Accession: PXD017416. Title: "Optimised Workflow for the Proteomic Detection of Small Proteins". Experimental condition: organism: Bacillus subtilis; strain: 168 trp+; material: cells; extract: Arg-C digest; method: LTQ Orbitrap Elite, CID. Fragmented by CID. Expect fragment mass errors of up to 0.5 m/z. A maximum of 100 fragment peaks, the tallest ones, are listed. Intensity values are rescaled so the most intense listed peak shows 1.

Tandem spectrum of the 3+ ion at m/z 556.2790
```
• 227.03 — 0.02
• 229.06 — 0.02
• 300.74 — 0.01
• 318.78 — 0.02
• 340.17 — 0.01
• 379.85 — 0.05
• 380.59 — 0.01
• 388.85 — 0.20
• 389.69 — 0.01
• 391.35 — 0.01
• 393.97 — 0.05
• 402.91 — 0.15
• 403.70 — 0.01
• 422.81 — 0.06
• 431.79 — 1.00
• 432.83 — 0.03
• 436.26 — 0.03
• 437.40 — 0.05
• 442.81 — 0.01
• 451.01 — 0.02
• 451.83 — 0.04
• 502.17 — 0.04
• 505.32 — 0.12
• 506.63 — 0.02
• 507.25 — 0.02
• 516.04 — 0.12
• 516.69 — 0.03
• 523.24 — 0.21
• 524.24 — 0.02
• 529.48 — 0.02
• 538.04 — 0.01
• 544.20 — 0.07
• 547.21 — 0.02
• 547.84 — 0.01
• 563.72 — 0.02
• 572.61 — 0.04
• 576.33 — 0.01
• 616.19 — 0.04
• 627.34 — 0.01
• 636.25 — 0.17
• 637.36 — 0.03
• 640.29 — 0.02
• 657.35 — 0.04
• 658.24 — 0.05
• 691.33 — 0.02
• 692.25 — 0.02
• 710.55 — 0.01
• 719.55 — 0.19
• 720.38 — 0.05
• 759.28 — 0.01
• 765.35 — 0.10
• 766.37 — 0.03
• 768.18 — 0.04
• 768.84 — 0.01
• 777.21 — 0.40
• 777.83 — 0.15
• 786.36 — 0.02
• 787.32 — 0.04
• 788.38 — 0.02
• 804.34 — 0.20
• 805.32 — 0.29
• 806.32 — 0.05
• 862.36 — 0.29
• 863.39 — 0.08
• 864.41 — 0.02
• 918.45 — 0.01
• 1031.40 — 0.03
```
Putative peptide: LDGKN(deam)EFPEISTTSK (confidence 98%)
Molecular formula: C72H115N17O28; Monoisotopic mass: 1665.8097 Da; Error: +3.3 ppm; Explained intensity: 67%; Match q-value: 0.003; Stretches of unproven order: D2-G3, K4-E6, T12-K15
Peak identities:
b7++	402.91
y8-H2O++	422.81
y8++	431.79
y4	436.26
b8++	451.83
y9++	505.32
b9-H2O++	507.25
b9++	516.04
y5	523.24
y5 isotope	524.24
b11++	616.19
y6	636.25
y6 isotope	637.36
b6	658.24
y12++	691.33
y7	765.35
y7 isotope	766.37
y14++	777.21
b7-H2O	787.32
b7-H2O isotope	788.38
b7	805.32
b7 isotope	806.32
y8	862.36
y8 isotope	863.39
b9	1031.40